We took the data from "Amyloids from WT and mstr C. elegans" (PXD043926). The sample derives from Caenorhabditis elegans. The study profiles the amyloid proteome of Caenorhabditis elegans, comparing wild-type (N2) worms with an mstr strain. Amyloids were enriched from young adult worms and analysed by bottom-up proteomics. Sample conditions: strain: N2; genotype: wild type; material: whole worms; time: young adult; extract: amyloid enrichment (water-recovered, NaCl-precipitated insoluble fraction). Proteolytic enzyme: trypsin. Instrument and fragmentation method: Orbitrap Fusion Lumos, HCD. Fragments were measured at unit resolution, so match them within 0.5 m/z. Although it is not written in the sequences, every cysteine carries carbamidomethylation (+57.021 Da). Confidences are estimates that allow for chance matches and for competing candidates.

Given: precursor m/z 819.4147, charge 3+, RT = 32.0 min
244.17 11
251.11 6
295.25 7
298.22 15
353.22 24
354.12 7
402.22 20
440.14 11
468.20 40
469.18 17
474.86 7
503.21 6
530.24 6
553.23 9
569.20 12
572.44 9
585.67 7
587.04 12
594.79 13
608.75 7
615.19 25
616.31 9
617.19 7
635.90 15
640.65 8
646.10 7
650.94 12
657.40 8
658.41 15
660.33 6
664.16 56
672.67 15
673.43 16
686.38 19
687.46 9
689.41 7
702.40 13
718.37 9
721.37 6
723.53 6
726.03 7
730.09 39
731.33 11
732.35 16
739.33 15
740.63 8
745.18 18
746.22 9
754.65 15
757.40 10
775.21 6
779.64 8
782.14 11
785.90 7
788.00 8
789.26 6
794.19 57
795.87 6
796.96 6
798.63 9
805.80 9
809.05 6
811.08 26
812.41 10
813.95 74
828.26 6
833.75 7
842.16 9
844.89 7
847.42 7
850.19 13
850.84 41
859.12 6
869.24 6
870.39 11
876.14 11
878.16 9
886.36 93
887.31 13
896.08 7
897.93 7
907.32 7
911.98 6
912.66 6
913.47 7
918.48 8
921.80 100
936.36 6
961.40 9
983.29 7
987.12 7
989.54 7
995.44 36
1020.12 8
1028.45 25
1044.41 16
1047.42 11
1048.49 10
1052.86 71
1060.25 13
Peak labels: 402.22 is y3, 718.37 is y6, 847.42 is y7, 961.40 is y8, 594.79 is y10++, 730.09 is y12++, 794.19 is y13++, 850.84 is y14++, 886.36 is y15++, 921.80 is y16++, 995.44 is y17++, 1052.86 is y18++, 353.22 is b3, 468.20 is b4, 615.19 is b5, 686.38 is b6, 757.40 is b7, 870.39 is b8, 1028.45 is b18++, 354.12 is b3 iso1, 616.31 is b5 iso1, 687.46 is b6 iso1
Top hit: (-17.03)-QLQDFAALKNRLNNENSDLNR
Match confidence: firm, 99%
PTMs: cyclisation to pyroglutamate on the N-terminus; Theoretical neutral mass: 2455.2204 Da; Share of listed intensity explained: 44%; Bonds covered: 12 of 20; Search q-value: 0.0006; Protein: Myosin-3 (myo-3, P12844); Location: 1282-1302; Species: Caenorhabditis elegans